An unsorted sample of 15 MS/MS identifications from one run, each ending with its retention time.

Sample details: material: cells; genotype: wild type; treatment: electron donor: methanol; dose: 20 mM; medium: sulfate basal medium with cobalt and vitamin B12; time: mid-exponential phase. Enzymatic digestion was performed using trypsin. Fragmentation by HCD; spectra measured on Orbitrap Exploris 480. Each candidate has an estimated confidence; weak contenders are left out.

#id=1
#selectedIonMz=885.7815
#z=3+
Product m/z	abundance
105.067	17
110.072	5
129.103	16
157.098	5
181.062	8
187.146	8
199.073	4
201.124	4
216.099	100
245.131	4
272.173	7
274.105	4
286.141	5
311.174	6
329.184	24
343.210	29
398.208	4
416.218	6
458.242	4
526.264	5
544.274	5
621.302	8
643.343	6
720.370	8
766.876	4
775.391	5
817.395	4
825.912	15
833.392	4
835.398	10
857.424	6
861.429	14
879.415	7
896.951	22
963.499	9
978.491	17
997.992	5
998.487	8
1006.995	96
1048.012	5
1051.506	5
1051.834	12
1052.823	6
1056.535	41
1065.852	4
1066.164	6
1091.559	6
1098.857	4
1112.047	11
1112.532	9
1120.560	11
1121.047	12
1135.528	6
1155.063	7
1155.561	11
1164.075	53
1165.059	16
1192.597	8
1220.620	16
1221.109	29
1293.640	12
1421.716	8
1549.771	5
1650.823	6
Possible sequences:
1. SQISQVGYAATQQTTQKDVYDAPR: 99%
Assignments:
b2: 216.099
y18(2+): 1006.995
y21(2+): 1164.075
y19(2+): 1056.535
y3: 343.210
b3: 329.184
y16(2+): 896.951
y17(2+): 978.491
y22(2+): 1220.620
int(VG-CO): 129.103
y14(2+): 825.912
y15(2+): 861.429
y11: 1293.640
y21-NH3(2+): 1155.561
y20-NH3(2+): 1112.047
y20(2+): 1120.560
y7: 835.398
y8: 963.499
y5: 621.302
y18-NH3(2+): 998.487
y6: 720.370
y12: 1421.716
y10: 1192.597
y21-H2O(2+): 1155.063
y2: 272.173
b6: 643.343
y14: 1650.823
b4: 416.218
b3-H2O: 311.174
y9: 1091.559
b5-H2O: 526.264
b5: 544.274
y18-H2O(2+): 997.992
y19-NH3(2+): 1048.012
y13: 1549.771
int(VG): 157.098
y13(2+): 775.391
y4: 458.242
y13-NH3(2+): 766.876
y7-H2O: 817.395
b2-NH3: 199.073
int(IS): 201.124
b4-H2O: 398.208
Recorded at 23.5 min

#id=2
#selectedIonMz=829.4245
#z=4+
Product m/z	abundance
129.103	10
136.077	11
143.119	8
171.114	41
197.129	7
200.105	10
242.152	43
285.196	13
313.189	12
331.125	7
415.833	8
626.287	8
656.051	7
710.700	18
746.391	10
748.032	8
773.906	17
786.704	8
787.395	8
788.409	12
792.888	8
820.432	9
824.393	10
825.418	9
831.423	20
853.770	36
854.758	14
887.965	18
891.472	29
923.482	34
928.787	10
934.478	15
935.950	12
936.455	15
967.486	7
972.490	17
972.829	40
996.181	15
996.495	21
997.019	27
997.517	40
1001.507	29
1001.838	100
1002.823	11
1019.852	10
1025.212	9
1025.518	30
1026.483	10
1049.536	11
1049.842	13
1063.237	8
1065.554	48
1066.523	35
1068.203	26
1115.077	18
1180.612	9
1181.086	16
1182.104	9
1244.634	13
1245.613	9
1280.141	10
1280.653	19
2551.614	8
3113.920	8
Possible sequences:
1. LGAASNELAQMVHFALDSSNLSAEARQNLTR: 99%
Assignments:
y27(3+) M+1: 1001.838
y19(2+): 1065.554
b3: 242.152
b2: 171.114
y18(2+) M+1: 997.517
y26(3+) M+1: 972.829
y23(3+): 853.770
y17(2+): 923.482
y24(3+): 891.472
y27(3+): 1001.507
y18(2+): 997.019
y15(2+): 831.423
y23(2+) M+1: 1280.653
y19(3+): 710.700
y16(2+): 887.965
y20(2+): 1115.077
y14(2+): 773.906
y26(3+): 972.490
y25(3+): 934.478
y22(2+): 1244.634
a4: 285.196
b4: 313.189
y23(2+): 1280.141
int(AQ): 200.105
y21(2+): 1180.612
y21(3+): 787.395
b7-NH3: 626.287
a2: 143.119
int(SNE): 331.125
Recorded at 47.8 min

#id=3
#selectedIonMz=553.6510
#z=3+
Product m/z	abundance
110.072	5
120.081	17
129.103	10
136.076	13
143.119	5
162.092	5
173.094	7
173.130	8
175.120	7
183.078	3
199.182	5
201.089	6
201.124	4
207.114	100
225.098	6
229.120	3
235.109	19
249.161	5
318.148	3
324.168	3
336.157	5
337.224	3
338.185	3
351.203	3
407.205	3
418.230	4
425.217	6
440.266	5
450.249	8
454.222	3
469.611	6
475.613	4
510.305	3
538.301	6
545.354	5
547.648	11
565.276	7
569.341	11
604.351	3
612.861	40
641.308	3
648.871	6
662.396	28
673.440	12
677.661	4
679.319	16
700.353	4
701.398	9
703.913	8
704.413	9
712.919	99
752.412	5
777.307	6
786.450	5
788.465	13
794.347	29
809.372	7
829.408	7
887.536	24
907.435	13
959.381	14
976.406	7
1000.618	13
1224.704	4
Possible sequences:
1. SFTVSHIVDKERIK: 99%
Assignments:
a2: 207.114
y12(2+): 712.919
y10(2+): 612.861
y11(2+): 662.396
y7: 887.536
b2: 235.109
F immonium: 120.081
y6: 788.465
y8: 1000.618
y5: 673.440
y9(2+): 569.341
precursor-H2O(3+): 547.648
y1-H2O: 129.103
y12-NH3(2+): 704.413
y12-H2O(2+): 703.913
int(TV-CO): 173.130
int(SH): 225.098
int(TVSH): 425.217
H immonium: 110.072
b3: 336.157
y13(2+): 786.450
y12(3+): 475.613
y10: 1224.704
int(TV): 201.124
int(SHI): 338.185
y5(2+): 337.224
b6-H2O: 641.308
b3-H2O: 318.148
y10-NH3(2+): 604.351
int(VSH): 324.168
Probable second peptide in the scan: EALDNDFQR [z=2] - y1 175.120, b2 201.089, y3 450.249, y4 565.276, y5 679.319, y6 794.347, y7 907.435
Recorded at 18.6 min

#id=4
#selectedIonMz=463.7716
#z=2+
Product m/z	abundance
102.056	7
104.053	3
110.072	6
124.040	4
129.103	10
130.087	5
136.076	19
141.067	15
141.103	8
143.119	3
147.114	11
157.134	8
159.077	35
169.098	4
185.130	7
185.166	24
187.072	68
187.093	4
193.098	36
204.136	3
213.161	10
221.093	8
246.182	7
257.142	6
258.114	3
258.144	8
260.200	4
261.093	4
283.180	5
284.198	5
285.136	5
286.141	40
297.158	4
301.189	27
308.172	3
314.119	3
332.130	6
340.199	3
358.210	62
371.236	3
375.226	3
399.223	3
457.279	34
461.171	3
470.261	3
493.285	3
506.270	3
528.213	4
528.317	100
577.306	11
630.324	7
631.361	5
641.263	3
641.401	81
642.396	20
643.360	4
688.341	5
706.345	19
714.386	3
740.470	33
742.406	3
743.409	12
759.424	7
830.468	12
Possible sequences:
1. GEVIAVGPGK: 99%
Assignments:
y6: 528.317
y7: 641.401
b2: 187.072
y4: 358.210
b3: 286.141
a2: 159.077
y5: 457.279
y8: 740.470
y3: 301.189
int(VI-CO): 185.166
y1: 147.114
y1-H2O: 129.103
int(VI): 213.161
a3: 258.144
int(IA-CO): 157.134
E immonium: 102.056
int(IA): 185.130
int(VIA): 284.198
y1-NH3: 130.087
y3-H2O: 283.180
y2: 204.136
b4: 399.223
y4-H2O: 340.199
b5: 470.261
Probable second peptide in the scan: GYEAMEVK [z=2] - b2 221.093, y2 246.182, y3 375.226, y4 506.270, y5 577.306, y6 706.345
Recorded at 16.5 min

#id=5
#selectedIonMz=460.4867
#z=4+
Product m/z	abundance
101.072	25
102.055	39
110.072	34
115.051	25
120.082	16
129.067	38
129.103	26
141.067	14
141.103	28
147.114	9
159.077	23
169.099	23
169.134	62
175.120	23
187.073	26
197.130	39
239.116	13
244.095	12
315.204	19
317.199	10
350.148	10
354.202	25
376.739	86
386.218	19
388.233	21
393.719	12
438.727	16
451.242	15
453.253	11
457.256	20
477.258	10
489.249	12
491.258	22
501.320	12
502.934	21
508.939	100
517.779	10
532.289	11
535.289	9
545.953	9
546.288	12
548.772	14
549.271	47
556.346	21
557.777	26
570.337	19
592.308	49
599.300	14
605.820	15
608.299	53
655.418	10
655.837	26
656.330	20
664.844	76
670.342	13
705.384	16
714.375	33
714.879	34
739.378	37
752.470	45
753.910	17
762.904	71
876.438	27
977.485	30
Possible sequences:
1. AGGEPVITHTHFTGTGTR: 99%
Assignments:
y14(3+): 508.939
y12(2+): 664.844
y14(2+): 762.904
int(PV-CO): 169.134
y11(2+): 608.299
y6: 592.308
E immonium: 102.055
int(PV): 197.130
b2: 129.067
y7: 739.378
H immonium: 110.072
y13(2+) M+1: 714.879
y13(2+): 714.375
y9: 977.485
y8: 876.438
y12-H2O(2+): 655.837
y10(2+): 557.777
int(GE): 187.073
int(GG): 115.051
a2: 101.072
y1: 175.120
int(TG): 159.077
y5: 491.258
y12-NH3(2+): 656.330
y8(2+): 438.727
F immonium: 120.082
y11-H2O(2+): 599.300
int(TG-H2O): 141.067
y10-H2O(2+): 548.772
int(TH): 239.116
int(GGE): 244.095
y9(2+): 489.249
Recorded at 15.4 min

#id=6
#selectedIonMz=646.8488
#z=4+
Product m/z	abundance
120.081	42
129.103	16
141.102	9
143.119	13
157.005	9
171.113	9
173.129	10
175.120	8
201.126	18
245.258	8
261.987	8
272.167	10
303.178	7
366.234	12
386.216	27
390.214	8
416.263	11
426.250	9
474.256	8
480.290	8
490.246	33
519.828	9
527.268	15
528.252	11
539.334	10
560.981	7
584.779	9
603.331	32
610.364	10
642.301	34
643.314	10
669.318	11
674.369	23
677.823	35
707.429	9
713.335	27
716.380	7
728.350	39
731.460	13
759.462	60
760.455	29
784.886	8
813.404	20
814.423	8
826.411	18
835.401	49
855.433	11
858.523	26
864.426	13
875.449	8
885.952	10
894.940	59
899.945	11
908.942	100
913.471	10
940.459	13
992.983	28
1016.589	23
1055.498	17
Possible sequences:
1. LRGYVGLVTGLTADLDNLADHSGAR: 99%
Assignments:
b7: 759.462
y14(2+): 728.350
y13(2+): 677.823
y6: 642.301
y7: 713.335
b8: 858.523
b10: 1016.589
y16(2+): 813.404
y8: 826.411
y10: 1055.498
y5: 527.268
y9: 940.459
a7: 731.460
y10(2+): 528.252
y13-NH3(2+): 669.318
y18(2+): 913.471
y11(2+): 584.779
y15(2+): 784.886
b16-NH3(2+): 814.423
y4: 390.214
y1: 175.120
b9(2+): 480.290
y3: 303.178
Recorded at 44.4 min

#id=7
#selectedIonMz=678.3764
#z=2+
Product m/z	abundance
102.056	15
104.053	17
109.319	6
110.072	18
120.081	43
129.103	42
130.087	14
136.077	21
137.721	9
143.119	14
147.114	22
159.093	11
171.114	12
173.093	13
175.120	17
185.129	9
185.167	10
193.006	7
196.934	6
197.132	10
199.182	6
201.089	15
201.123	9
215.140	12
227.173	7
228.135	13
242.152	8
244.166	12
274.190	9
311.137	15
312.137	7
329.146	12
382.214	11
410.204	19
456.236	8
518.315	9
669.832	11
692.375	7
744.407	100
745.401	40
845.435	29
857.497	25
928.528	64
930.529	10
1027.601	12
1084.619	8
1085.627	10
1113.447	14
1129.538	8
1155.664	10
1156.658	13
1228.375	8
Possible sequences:
1. EAAGVALPEVFPR: 99%
Assignments:
y6: 744.407
y8: 928.528
F immonium: 120.081
y7: 857.497
b5-H2O: 410.204
y1: 175.120
a1: 102.056
b4-H2O: 311.137
b2: 201.089
int(VA-CO): 143.119
a2: 173.093
int(AGV): 228.135
y11 M+1: 1156.658
y9: 1027.601
int(VA): 171.114
b4: 329.146
y10 M+1: 1085.627
y11: 1155.664
y4: 518.315
int(AL): 185.129
y10: 1084.619
Recorded at 33.1 min

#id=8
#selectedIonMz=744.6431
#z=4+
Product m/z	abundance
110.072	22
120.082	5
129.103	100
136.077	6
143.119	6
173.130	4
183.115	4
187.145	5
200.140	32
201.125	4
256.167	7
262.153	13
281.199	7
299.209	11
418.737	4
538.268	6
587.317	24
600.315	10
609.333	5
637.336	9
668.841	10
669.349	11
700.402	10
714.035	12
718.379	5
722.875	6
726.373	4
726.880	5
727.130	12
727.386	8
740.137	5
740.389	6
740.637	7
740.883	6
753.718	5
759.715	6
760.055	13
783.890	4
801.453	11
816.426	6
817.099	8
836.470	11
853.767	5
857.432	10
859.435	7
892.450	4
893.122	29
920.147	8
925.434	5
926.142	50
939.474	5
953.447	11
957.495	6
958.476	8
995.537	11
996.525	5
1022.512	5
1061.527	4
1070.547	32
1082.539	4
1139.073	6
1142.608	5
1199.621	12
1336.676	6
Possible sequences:
1. AKVTEGIHPETVFMVHGFGHTLPVESR: 99%
Assignments:
y25(3+): 926.142
y19(2+): 1070.547
b2: 200.140
y24(3+): 893.122
y5: 587.317
H immonium: 110.072
y20(3+) M+1: 760.055
y2: 262.153
y19(3+): 714.035
y26(4+) M+1: 727.130
y11: 1199.621
b8: 836.470
y7: 801.453
b3: 299.209
y9: 995.537
y12(2+): 668.841
y15(2+): 857.432
y6: 700.402
y11(2+): 600.315
y26(4+) M+2: 727.386
b3-H2O: 281.199
y23(3+): 859.435
precursor-NH3(4+) M+1: 740.637
y17(2+): 957.495
precursor-NH3(4+) M+2: 740.883
precursor-NH3(4+): 740.389
y20(3+): 759.715
y22(3+): 816.426
y12: 1336.676
y20(2+): 1139.073
precursor-H2O(4+): 740.137
y26(4+): 726.880
F immonium: 120.082
y13(2+): 718.379
y10: 1142.608
y14(2+): 783.890
int(VT-CO): 173.130
int(VT): 201.125
b8(2+): 418.737
y19-H2O(2+): 1061.527
b2-NH3: 183.115
Recorded at 28.3 min

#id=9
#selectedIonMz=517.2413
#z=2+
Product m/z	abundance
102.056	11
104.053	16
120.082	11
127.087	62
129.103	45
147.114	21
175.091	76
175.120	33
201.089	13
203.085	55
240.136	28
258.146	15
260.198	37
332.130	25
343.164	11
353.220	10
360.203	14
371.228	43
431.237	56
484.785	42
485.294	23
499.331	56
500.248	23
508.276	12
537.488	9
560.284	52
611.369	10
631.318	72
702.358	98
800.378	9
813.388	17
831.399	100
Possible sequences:
1. AMEAAEAANR: 99%
Assignments:
y8: 831.399
y7: 702.358
a2: 175.091
y6: 631.318
y4: 431.237
b2: 203.085
y5: 560.284
y1: 175.120
b3: 332.130
y8-H2O: 813.388
M immonium: 104.053
y3: 360.203
int(EA): 201.089
E immonium: 102.056
y7-NH3(2+): 343.164
Recorded at 10.2 min

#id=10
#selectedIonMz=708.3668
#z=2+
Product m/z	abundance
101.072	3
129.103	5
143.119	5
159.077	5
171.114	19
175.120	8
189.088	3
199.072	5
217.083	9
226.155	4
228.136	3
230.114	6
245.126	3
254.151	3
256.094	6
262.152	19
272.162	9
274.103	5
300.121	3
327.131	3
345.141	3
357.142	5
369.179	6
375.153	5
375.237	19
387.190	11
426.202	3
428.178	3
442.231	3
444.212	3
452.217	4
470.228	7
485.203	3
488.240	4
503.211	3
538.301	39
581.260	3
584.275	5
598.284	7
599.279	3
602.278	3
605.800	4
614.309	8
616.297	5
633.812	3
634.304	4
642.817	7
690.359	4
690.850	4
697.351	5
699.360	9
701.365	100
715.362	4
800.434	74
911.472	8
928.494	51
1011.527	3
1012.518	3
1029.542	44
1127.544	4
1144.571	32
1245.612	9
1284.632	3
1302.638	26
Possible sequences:
1. LGTDTQVYYISR: 99%
Assignments:
y5: 701.365
y6: 800.434
y7: 928.494
y8: 1029.542
y4: 538.301
y9: 1144.571
y11: 1302.638
y2: 262.152
b2: 171.114
y3: 375.237
b4: 387.190
int(TD): 217.083
y10: 1245.612
precursor-H2O(2+): 699.360
b3: 272.162
y10-H2O(2+): 614.309
y7-NH3: 911.472
y1: 175.120
y11-H2O(2+): 642.817
b6-H2O: 598.284
b5-H2O: 470.228
int(TQ): 230.114
b4-H2O: 369.179
int(GTD-H2O): 256.094
int(TD-H2O): 199.072
b6: 616.297
a2: 143.119
int(GT): 159.077
b7-H2O: 697.351
int(GTDT): 375.153
int(GTD): 274.103
y9-NH3: 1127.544
b7: 715.362
b5: 488.240
int(DTQ): 345.141
int(DTQ-H2O): 327.131
Q immonium: 101.072
y11-H2O: 1284.632
y8-NH3: 1012.518
int(TD-CO): 189.088
b3-H2O: 254.151
y8-H2O: 1011.527
int(QV): 228.136
int(DTQV): 444.212
y2-NH3: 245.126
int(VYY): 426.202
Recorded at 25.6 min

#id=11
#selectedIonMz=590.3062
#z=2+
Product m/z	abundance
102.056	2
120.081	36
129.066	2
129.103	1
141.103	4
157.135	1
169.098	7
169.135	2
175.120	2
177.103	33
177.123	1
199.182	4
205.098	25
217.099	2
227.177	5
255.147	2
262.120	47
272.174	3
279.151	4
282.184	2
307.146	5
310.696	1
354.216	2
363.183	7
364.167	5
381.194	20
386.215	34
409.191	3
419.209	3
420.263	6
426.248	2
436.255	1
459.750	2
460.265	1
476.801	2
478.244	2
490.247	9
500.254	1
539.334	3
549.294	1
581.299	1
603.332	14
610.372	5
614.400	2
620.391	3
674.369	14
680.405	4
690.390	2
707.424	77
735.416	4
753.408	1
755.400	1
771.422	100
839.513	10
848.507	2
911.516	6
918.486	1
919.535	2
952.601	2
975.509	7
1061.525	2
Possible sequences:
1. GFGFPALAM(ox)PR: 99%
Assignments:
y7: 771.422
y7-CH4SO: 707.424
b3: 262.120
F immonium: 120.081
y7(2+): 386.215
a2: 177.103
b2: 205.098
a4: 381.194
y5: 603.332
y6: 674.369
y4: 490.247
int(PA): 169.098
y9: 975.509
y9-CH4SO: 911.516
y6-CH4SO: 610.372
int(PA-CO): 141.103
y3: 419.209
y5-CH4SO: 539.334
y2: 272.174
b4: 409.191
y7-CH4SO(2+): 354.216
int(PAL): 282.184
y1: 175.120
y8(2+): 459.750
y4-CH4SO: 426.248
y2-NH3: 255.147
y8: 918.486
precursor-H2O(2+): 581.299
int(PALAM(ox)): 500.254
Recorded at 33.5 min

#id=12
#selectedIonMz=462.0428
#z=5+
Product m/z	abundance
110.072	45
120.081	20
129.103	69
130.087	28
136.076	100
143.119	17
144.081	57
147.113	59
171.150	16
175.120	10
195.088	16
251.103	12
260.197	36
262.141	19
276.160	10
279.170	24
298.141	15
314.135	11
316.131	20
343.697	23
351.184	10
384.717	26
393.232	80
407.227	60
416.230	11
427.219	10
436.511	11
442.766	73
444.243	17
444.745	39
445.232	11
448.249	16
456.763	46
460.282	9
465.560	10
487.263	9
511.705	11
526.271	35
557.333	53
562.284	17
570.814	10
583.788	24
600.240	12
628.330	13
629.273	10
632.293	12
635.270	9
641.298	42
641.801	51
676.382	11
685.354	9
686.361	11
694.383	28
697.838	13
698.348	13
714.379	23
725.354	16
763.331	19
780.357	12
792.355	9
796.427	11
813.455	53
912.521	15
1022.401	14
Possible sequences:
1. KGEKDGVVVIDDYGHHPAEIK: 99%
Assignments:
Y immonium: 136.076
y1-H2O: 129.103
b8(2+): 407.227
y1: 147.113
b8: 813.455
y5: 557.333
y11(2+) M+1: 641.801
b9(2+): 456.763
H immonium: 110.072
y11(2+): 641.298
y8(2+): 444.745
y2: 260.197
y9(2+): 526.271
y1-NH3: 130.087
y6: 694.383
y5(2+): 279.170
y10(2+): 583.788
b7: 714.379
b9-NH3(2+): 448.249
int(GH): 195.088
b9: 912.521
b3-NH3: 298.141
b12(2+): 628.330
y12(2+): 697.838
y11-H2O(2+): 632.293
y6-H2O: 676.382
y7(2+): 416.230
b8-NH3: 796.427
b11(2+): 570.814
y12(3+): 465.560
y9(3+): 351.184
y4: 460.282
Recorded at 17.2 min

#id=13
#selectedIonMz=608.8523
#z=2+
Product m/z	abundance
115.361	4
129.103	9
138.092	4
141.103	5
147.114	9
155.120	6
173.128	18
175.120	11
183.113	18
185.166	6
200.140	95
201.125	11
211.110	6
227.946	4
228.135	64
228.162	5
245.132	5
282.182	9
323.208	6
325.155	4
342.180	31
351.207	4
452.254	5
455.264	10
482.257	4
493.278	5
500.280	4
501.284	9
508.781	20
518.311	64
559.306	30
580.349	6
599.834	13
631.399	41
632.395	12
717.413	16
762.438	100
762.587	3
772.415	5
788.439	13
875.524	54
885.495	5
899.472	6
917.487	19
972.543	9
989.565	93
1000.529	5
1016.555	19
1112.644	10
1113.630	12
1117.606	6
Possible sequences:
1. NLNIMLPFVR: 99%
Assignments:
y6: 762.438
a2: 200.140
y8: 989.565
y4: 518.311
b2: 228.135
y7: 875.524
y5: 631.399
b3: 342.180
y1: 175.120
b4: 455.264
y8-NH3: 972.543
y4-NH3: 501.284
b2-NH3: 211.110
int(IM): 245.132
b3-NH3: 325.155
Recorded at 43.2 min

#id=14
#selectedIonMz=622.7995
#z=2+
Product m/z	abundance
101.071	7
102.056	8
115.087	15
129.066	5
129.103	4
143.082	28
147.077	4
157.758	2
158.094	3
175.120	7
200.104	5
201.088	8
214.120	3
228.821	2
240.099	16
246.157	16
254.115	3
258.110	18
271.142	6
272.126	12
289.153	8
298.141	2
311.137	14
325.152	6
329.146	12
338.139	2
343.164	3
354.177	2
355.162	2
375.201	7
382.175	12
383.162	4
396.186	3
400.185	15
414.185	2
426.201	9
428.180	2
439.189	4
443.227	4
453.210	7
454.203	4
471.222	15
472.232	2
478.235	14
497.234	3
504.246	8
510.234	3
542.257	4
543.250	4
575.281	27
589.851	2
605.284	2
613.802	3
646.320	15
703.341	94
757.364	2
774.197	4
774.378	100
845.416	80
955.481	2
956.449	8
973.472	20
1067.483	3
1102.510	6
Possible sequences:
1. AAEQAAGAAEEAR: 99%
Assignments:
y8: 774.378
y7: 703.341
y9: 845.416
b2: 143.082
y5: 575.281
y10: 973.472
int(EQ): 258.110
int(EQ-H2O): 240.099
y2: 246.157
y6: 646.320
b5: 471.222
b4: 400.185
a2: 115.087
int(AEQ-H2O): 311.137
y10-H2O(2+): 478.235
int(AEQ): 329.146
b4-H2O: 382.175
b3: 272.126
E immonium: 102.056
int(AE): 201.088
y4: 504.246
y10-NH3: 956.449
y1: 175.120
y3: 375.201
Q immonium: 101.071
b5-H2O: 453.210
y11: 1102.510
int(QAA): 271.142
int(AG): 129.066
int(QA): 200.104
y11-NH3(2+): 543.250
a5: 443.227
b6: 542.257
b4-NH3: 383.162
b3-H2O: 254.115
y1-NH3: 158.094
Recorded at 10.2 min

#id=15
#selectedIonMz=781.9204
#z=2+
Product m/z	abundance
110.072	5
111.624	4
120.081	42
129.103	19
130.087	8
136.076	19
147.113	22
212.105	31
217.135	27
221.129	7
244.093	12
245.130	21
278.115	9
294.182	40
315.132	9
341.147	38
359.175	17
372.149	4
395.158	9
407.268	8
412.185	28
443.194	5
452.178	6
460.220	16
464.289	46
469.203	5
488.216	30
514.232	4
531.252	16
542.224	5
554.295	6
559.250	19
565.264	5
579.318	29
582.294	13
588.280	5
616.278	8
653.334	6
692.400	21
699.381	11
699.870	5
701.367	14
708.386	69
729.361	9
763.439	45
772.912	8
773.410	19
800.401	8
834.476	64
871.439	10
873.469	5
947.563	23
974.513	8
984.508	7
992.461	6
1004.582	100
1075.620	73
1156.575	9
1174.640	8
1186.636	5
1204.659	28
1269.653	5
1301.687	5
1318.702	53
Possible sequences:
1. FPNEAGLAAIDGLFK: 99%
Assignments:
y10: 1004.582
y11: 1075.620
y14(2+): 708.386
y8: 834.476
y13: 1318.702
y4: 464.289
y7: 763.439
F immonium: 120.081
y2: 294.182
int(PNE): 341.147
int(PN): 212.105
b4: 488.216
y5: 579.318
int(PNEA): 412.185
y12: 1204.659
a2: 217.135
y9: 947.563
y1: 147.113
b2: 245.130
y6: 692.400
b5: 559.250
precursor-NH3(2+): 773.410
y1-H2O: 129.103
b3: 359.175
a4: 460.220
a7: 701.367
int(PNEAGL): 582.294
int(NE): 244.093
y14-H2O(2+): 699.381
b9: 871.439
b7: 729.361
int(NEA): 315.132
b12: 1156.575
precursor-H2O(2+): 772.912
y1-NH3: 130.087
b6: 616.278
b8: 800.401
y3: 407.268
b13: 1269.653
y13-NH3: 1301.687
y14-NH3(2+): 699.870
b5-NH3: 542.224
a6: 588.280
Recorded at 45.8 min